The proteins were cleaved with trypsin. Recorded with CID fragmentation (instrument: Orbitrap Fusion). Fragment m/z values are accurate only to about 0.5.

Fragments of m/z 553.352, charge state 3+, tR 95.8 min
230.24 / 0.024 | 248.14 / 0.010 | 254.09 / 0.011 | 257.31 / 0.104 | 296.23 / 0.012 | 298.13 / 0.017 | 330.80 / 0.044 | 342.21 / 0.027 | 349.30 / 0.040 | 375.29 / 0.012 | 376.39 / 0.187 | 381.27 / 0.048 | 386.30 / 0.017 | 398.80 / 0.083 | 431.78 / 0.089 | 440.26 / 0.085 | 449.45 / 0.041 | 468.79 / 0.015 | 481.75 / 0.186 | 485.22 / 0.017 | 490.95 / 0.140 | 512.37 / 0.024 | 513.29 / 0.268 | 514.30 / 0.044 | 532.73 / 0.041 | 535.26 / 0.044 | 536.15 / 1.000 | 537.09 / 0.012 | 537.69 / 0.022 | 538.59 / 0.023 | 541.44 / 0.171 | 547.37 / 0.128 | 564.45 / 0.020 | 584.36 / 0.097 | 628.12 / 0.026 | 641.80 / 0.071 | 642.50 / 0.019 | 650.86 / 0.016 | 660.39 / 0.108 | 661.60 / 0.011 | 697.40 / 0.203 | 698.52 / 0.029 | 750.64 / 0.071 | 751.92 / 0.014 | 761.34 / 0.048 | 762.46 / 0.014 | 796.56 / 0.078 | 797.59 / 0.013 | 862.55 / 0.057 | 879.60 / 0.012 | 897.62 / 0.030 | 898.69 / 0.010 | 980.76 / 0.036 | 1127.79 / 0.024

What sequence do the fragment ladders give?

With m/z 553.352 and charge 3+, the precursor has a neutral mass of 1657.034 Da.

The y-ion series, read from the C-terminus, with a start of 19.018 (water plus a proton):
y1 376.39: +357.37 = K(+229.16)
y2 513.29: +136.90 = H
y3 660.39: +147.10 = F
y4 761.34: +100.95 = T
y5 862.55: +101.21 = T
What is left from the last y ion to MH+: 795.49 = a stretch of undetermined residues

b series (read from the N-terminus; start 1.007, a proton):
b(n) 584.36: +583.35 = a stretch of undetermined residues
b(n) 697.40: +113.04 = L/I
b(n) 796.56: +99.16 = V
b(n) 897.62: +101.06 = T

From these steps alone: <gap 583.35>LVTTFHK(tmt). Mass does not tell L from I, so L stands for either.

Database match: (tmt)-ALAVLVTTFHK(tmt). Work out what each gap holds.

583.35: (tmt)-ALAV, 583.390 by calculation
Peptide mass: 1657.033 Da (calculated).

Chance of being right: 0.99
Assignments: 257.31: y2++; 330.80: y3++; 349.30: b5++; 376.39: y1; 381.27: y4++; 398.80: b6++; 431.78: y5++; 440.26: b7-H2O++; 449.45: b7++; 481.75: y6++; 490.95: b8-H2O++; 513.29: y2; 514.30: y2 isotope; 537.69: y7++; 547.37: p-H2O+++; 584.36: b4; 641.80: b10++; 660.39: y3; 697.40: b5; 698.52: b5 isotope; 761.34: y4; 762.46: y4 isotope; 796.56: b6; 797.59: b6 isotope; 862.55: y5; 897.62: b7; 898.69: b7 isotope